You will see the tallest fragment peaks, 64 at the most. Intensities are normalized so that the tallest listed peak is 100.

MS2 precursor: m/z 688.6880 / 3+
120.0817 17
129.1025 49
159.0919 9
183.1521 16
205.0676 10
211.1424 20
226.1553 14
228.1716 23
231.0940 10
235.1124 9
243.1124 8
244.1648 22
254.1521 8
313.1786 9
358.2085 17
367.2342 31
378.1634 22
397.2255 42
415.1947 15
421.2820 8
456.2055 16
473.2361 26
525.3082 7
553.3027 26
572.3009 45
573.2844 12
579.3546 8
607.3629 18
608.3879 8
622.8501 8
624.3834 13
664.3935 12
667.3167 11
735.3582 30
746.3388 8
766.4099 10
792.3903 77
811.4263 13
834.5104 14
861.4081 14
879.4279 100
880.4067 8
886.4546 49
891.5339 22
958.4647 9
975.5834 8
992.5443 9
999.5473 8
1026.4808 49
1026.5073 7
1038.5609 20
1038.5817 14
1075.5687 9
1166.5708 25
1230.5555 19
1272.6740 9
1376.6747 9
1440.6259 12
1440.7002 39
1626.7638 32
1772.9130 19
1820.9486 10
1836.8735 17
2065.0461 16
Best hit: VKPIWPIGM(+15.99)FSGYVDNPK
Chance of being right: 0.99
Modifications: oxidation on M9
Elemental formula: C98H146N22O25S
Theoretical neutral mass: 2063.0550 Da
Mass error: -6.2 ppm
Order not shown by the fragments: V1-K2, P3-I4, P6-I7, P17-K18
Annotation:
* 879.4279 = y8
* 792.3903 = y7
* 129.1025 = y1-H2O
* 1026.4808 = y9
* 572.3009 = y5
* 397.2255 = PIW internal
* 1440.7002 = y13
* 1626.7638 = y14
* 735.3582 = y6
* 473.2361 = y4
* 228.1716 = b2
* 244.1648 = y2
* 378.1634 = YVD internal
* 891.5339 = b8
* 211.1424 = b2-NH3
* 1772.9130 = y16-CH4SO
* 1230.5555 = y11
* 607.3629 = b5-NH3
* 358.2085 = y3
* 120.0817 = immonium F
* 1836.8735 = y16
* 456.2055 = y4-NH3
* 415.1947 = PIGM(+15.99) internal
* 226.1553 = y2-H2O
* 834.5104 = b7
* 861.4081 = y8-H2O
* 1038.5817 = b9
* 624.3834 = b5
* 1820.9486 = b16
* 205.0676 = GM(+15.99) internal
* 159.0919 = immonium W
* 235.1124 = FS internal
* 1272.6740 = b11
* 1376.6747 = y13-CH4SO
* 421.2820 = b4-NH3

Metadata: For digestion, trypsin was used.